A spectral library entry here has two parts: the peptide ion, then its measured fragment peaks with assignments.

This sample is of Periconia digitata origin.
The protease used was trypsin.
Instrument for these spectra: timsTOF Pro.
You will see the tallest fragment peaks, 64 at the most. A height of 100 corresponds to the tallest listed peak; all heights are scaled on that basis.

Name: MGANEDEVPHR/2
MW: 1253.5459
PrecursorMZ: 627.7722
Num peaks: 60
260.10 2 b3
312.17 2 y2
391.20 1
409.22 23 y3
464.67 1
469.21 1
480.21 2
486.16 1 b5-NH3
489.22 1 y8-H2O²⁺
496.19 1
503.19 2 b5
508.30 7 y4
518.28 1
533.74 2 y9²⁺
534.24 4
558.25 2
564.28 1
568.25 1
575.26 1
577.74 2
581.27 2
601.19 4 b6-NH3
605.27 2
607.27 2
618.22 1 b6
618.77 4 p-H2O²⁺
637.33 6 y5
667.23 1
712.22 2
714.37 1
715.31 1
719.26 1 a7
730.23 4 b7-NH3
747.26 7 b7
752.36 10 y6
754.36 2
783.34 1
801.30 2
818.33 2 a8
846.33 7 b8
863.40 4 y7-H2O
881.41 14 y7
918.46 5
948.33 1
988.38 1
995.45 8 y8
1019.51 2
1049.47 1 y9-NH3
1066.49 1 y9
1090.54 4
1098.44 2
1106.48 4 y10-NH3
1123.52 10 y10
1194.43 3
1220.52 4
1231.43 4
1237.51 20
1254.54 100 p
1657.58 10
1994.88 2
How sure: high

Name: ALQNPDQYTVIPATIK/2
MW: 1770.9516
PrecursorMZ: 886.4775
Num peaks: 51
358.19 1
399.23 6 a4
410.20 1 b4-NH3
427.23 6 b4
469.17 1
529.33 33 y5
591.26 1
639.30 1 b6
642.41 6 y6
655.32 1
660.29 1
742.49 2
747.30 1
763.92 2
767.35 2 b7
768.40 4
785.90 2 y14-NH3²⁺
794.92 4
819.38 1
842.53 7 y8
860.49 1
878.47 2
911.40 1
930.43 4 b8
976.53 1
1005.59 9 y9
1014.44 2 b9-NH3
1061.52 1
1084.53 2
1100.67 1
1112.54 1 b10-H2O
1115.61 1
1130.54 1 b10
1133.64 2 y10
1142.56 1
1227.60 1
1228.61 1
1243.64 13 b11
1248.68 1 y11
1345.74 4 y12
1346.74 8
1407.64 2
1459.77 21 y13
1490.65 3
1498.75 2
1552.78 3
1587.82 6 y14
1711.92 3
1753.93 13
1757.83 5
1771.94 100 p
How sure: high

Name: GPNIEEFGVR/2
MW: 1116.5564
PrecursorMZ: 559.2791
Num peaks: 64
269.12 8 b3
280.17 3
296.17 3
331.21 2 y3
337.19 2
352.15 2
354.21 10 a4
382.20 4 b4
399.20 1
412.09 1
418.67 3
437.26 2
448.21 5
478.27 15 y4
480.27 2
484.27 2
485.21 1
502.75 3
510.30 1
514.20 3
516.23 1
522.76 3
527.20 2
530.77 6 y9²⁺
537.27 5
542.77 3
548.96 2
550.28 2 p-H2O²⁺
550.77 6 p-NH3²⁺
551.27 18
554.75 1
607.31 27 y5
618.33 3
621.82 3
624.27 2
638.23 1
640.29 5 b6
659.17 3
659.30 2
683.34 2
695.34 2
701.32 1
703.22 2
717.43 2
718.33 6 y6-H2O
736.35 100 y6
737.22 3
738.16 1
738.58 2
746.34 9
755.36 1
771.39 2
822.22 6
843.44 2
849.44 48 y7
853.37 1
859.43 9
879.42 5
929.43 2
946.46 9 y8-NH3
963.48 49 y8
969.44 3
974.45 1
1117.56 32 p
How sure: high

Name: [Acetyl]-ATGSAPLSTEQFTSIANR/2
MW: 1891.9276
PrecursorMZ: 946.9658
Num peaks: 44
254.11 1
289.16 2
298.18 2 PLS internal
323.13 1
341.14 13 b4-H2O
359.15 3 b4
360.20 7 y3
384.18 1
412.18 16 b5-H2O
430.19 4 b5
473.29 2 y4
527.26 6
560.31 7 y5
593.25 1
622.32 2 b7-H2O
640.33 4 b7
656.32 2 PLSTEQ internal
661.36 7 y6
723.37 2 y13-H2O²⁺
727.35 4 b8
732.88 1
775.38 1
808.42 10 y7
811.41 2 y15²⁺
872.93 1
936.48 8 y8
1065.52 8 y9
1068.53 1
1166.58 8 y10
1217.58 2
1232.58 5 b12
1253.60 10 y11
1366.69 2 y12
1420.67 1 b14
1446.72 2 y13-NH3
1463.75 100 y13
1534.81 16 y14
1678.84 4 y16
1761.84 2
1779.88 12 y17
1839.88 1
1856.90 5
1874.90 5
1883.85 1
How sure: high